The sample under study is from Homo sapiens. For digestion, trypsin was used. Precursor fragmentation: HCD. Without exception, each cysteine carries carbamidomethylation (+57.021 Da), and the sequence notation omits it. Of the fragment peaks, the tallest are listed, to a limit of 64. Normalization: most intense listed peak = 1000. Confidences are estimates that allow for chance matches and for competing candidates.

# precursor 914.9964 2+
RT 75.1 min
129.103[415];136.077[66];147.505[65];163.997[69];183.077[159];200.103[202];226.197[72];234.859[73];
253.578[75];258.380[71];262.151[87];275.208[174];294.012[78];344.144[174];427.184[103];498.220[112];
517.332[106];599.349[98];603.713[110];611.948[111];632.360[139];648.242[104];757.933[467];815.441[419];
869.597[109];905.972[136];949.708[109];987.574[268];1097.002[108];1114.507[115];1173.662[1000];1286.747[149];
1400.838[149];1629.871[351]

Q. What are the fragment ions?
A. y2 (275.21) | y4 (517.33) | y5 (632.36) | y8 (987.57) | y9 (1173.66) | y10 (1286.75) | y12^2 (757.93) | y13 (1629.87) | y13^2 (815.44) | b2 (200.10) | y1-18 (129.10) | b2-17 (183.08) | prec-18^2 (905.97) | int N[+0.9840]DL (344.14)

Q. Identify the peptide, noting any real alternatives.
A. AQN[+0.9840]DLIWNIKDELKK
Probability correct: 0.99

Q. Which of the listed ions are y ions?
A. y2, y4, y5, y8, y9, y10, y12 and y13.

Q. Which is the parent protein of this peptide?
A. Poly [ADP-ribose] polymerase 1 (PARP1, P09874), residues 240 to 254.